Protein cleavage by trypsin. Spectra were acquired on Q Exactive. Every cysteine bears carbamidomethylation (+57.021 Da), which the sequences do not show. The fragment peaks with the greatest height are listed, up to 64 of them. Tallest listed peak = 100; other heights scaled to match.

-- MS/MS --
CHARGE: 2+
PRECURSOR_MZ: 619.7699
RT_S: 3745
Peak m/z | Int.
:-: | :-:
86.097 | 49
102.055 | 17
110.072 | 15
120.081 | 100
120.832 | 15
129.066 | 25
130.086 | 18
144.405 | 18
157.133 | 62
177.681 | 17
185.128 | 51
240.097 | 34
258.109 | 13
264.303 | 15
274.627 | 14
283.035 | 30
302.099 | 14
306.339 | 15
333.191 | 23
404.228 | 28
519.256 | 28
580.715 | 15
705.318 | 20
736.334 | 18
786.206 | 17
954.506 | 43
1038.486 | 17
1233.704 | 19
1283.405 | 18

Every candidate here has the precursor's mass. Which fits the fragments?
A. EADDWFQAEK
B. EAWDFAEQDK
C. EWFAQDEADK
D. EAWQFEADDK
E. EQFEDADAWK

Option E, EQFEDADAWK.

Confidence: very strong
Fragment matches: 333.191 [y2], 404.228 [y3], 519.256 [y4], 705.318 [y6], 258.109 [b2], 130.086 [y1-NH3], 240.097 [b2-H2O], 102.055 [a1], 302.099 [int. DAD], 120.081 [Imm-F]